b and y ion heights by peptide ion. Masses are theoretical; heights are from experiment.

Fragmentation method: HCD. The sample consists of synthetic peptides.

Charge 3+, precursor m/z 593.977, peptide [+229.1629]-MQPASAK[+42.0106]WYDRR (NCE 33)
BEGIN PEAKS
> 166.114 <100> "y2(2+)"
> 175.119 <13> "y1"
> 223.627 <1> "y3(2+)"
> 331.220 <7> "y2"
> 361.211 <5> "b1"
> 398.198 <2> "y5(2+)"
> 483.251 <2> "y6(2+)"
> 489.269 <22> "b2"
> 518.770 <2> "y7(2+)"
> 562.286 <2> "y8(2+)"
> 586.322 <2> "b3"
> 597.804 <1> "y9(2+)"
> 609.310 <2> "y4"
> 646.331 <10> "y10(2+)"
> 657.359 <6> "b4"
> 710.360 <5> "y11(2+)"
> 744.391 <4> "b5"
> 795.390 <1> "y5"
> 803.406 <6> "b11(2+)"
> 815.428 <5> "b6"
> 985.534 <6> "b7"
> 1449.703 <11> "b10"
END PEAKS

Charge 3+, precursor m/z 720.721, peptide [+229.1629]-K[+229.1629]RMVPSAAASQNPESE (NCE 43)
BEGIN PEAKS
> 148.060 <28> "y1"
> 235.092 <26> "y2"
> 364.135 <3> "y3"
> 372.268 <8> "b2(2+)"
> 437.788 <5> "b3(2+)"
> 461.188 <20> "y4"
> 487.323 <11> "b4(2+)"
> 535.849 <3> "b5(2+)"
> 579.365 <16> "b6(2+)"
> 587.428 <4> "b1"
> 614.884 <59> "b7(2+)"
> 650.402 <100> "b8(2+)"
> 685.921 <63> "b9(2+)"
> 729.437 <50> "b10(2+)"
> 743.529 <3> "b2"
> 793.466 <36> "b11(2+)"
> 850.488 <51> "b12(2+)"
> 973.638 <5> "b4"
> 1299.797 <4> "b8"
END PEAKS

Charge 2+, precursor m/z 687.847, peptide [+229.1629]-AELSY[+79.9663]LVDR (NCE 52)
BEGIN PEAKS
> 175.119 <100> "y1"
> 290.146 <16> "y2"
> 301.207 <35> "b1"
> 389.214 <4> "y3"
> 430.250 <58> "b2"
> 502.298 <2> "y4"
> 543.334 <21> "b3"
> 630.366 <22> "b4"
> 873.396 <1> "b5"
END PEAKS

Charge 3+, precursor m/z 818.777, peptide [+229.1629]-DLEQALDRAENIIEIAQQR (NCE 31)
BEGIN PEAKS
> 175.119 <33> "y1"
> 345.197 <17> "b1"
> 585.819 <17> "b8(2+)"
> 587.324 <17> "b3"
> 615.357 <33> "y5"
> 685.859 <33> "b10(2+)"
> 720.900 <100> "y12(2+)"
> 742.881 <17> "b11(2+)"
> 744.400 <17> "y6"
> 799.423 <50> "b12(2+)"
> 855.965 <33> "b13(2+)"
> 857.484 <33> "y7"
> 920.486 <83> "b14(2+)"
> 934.503 <33> "y16(2+)"
> 977.028 <33> "b15(2+)"
> 1012.547 <33> "b16(2+)"
> 1014.531 <50> "b7"
> 1055.566 <33> "y18(2+)"
> 1076.576 <17> "b17(2+)"
> 1084.611 <33> "y9"
> 1140.605 <17> "b18(2+)"
> 1284.691 <17> "y11"
END PEAKS

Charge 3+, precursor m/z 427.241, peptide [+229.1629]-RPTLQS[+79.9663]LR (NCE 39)
BEGIN PEAKS
> 175.119 <100> "y1"
> 193.639 <18> "b1(2+)"
> 288.203 <33> "y2"
> 292.690 <7> "b3(2+)"
> 349.232 <12> "b4(2+)"
> 386.271 <6> "b1"
> 413.261 <34> "b5(2+)"
END PEAKS

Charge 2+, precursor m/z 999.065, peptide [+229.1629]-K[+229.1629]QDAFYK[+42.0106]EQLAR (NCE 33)
BEGIN PEAKS
> 175.119 <51> "y1"
> 246.156 <12> "y2"
> 359.240 <6> "y3"
> 487.299 <46> "y4"
> 587.428 <41> "b1"
> 606.345 <7> "b6(2+)"
> 616.341 <9> "y5"
> 691.398 <21> "b7(2+)"
> 715.487 <15> "b2"
> 755.919 <23> "b8(2+)"
> 786.447 <8> "y6"
> 819.948 <36> "b9(2+)"
> 830.514 <100> "b3"
> 876.490 <15> "b10(2+)"
> 901.551 <12> "b4"
> 912.009 <14> "b11(2+)"
> 949.510 <10> "y7"
> 1048.619 <12> "b5"
> 1096.579 <5> "y8"
> 1167.616 <72> "y9"
> 1211.682 <8> "b6"
> 1282.643 <9> "y10"
> 1381.788 <5> "b7"
> 1410.701 <13> "y11"
> 1510.831 <9> "b8"
> 1823.010 <5> "b11"
END PEAKS

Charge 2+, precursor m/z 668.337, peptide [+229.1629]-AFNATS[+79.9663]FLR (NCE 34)
BEGIN PEAKS
> 175.119 <100> "y1"
> 288.203 <14> "y2"
> 301.207 <49> "b1"
> 435.271 <30> "y3"
> 448.276 <25> "b2"
> 562.319 <31> "b3"
> 633.356 <46> "b4"
> 734.403 <9> "b5"
END PEAKS

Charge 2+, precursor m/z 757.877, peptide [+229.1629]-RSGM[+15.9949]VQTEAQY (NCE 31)
BEGIN PEAKS
> 182.081 <11> "y1"
> 310.140 <20> "y2"
> 381.177 <6> "y3"
> 386.271 <9> "b1"
> 452.747 <12> "b6(2+)"
> 473.303 <4> "b2"
> 503.271 <10> "b7(2+)"
> 567.792 <73> "b8(2+)"
> 603.311 <58> "b9(2+)"
> 667.340 <100> "b10(2+)"
> 677.360 <11> "b4"
> 776.429 <7> "b5"
> 904.487 <15> "b6"
> 1134.578 <27> "b8"
> 1205.615 <30> "b9"
END PEAKS